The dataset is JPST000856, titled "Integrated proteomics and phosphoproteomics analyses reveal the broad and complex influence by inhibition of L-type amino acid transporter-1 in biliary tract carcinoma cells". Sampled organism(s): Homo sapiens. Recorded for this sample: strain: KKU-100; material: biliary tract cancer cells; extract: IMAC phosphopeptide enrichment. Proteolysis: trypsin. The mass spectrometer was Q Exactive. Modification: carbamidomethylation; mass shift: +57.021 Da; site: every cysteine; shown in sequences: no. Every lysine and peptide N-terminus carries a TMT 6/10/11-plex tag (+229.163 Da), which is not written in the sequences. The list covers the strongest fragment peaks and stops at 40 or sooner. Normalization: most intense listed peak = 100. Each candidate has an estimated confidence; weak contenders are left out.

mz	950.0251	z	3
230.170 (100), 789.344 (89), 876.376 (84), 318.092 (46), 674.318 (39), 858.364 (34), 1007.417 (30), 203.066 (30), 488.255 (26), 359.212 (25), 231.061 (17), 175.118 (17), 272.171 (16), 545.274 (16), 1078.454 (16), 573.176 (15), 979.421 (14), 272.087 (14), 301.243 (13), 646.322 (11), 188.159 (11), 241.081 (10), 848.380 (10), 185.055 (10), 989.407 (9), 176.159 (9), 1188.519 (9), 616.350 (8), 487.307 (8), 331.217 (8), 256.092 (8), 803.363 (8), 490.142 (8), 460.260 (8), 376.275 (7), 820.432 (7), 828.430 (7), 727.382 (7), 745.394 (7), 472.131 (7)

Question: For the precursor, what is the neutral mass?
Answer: 2847.053 Da, the result of (m/z minus 1.00728) times 3.

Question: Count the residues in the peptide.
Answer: Its length is 20 residues.

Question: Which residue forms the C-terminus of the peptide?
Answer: Aspartate, i.e. D.

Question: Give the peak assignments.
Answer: y2-H3PO4 = 203.07, whole tag = 230.17, internal DD = 231.06, y3-H3PO4 = 318.09, a1 = 331.22, b1 = 359.21, a2 = 460.26, internal EK = 487.31, b2 = 488.26, y5-H3PO4 = 490.14, b3 = 545.27, internal EEK = 616.35, a4 = 646.32, b4 = 674.32, internal EEKE = 745.39, b5 = 789.34, a6 = 848.38, b6-H2O = 858.36, b6 = 876.38, a7 = 979.42, b7-H2O = 989.41, b7 = 1007.42, b8 = 1078.45

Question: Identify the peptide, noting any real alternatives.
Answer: EEGEDSMAQEEKEET[Phospho]GDDS[Phospho]D
Posterior probability: 99%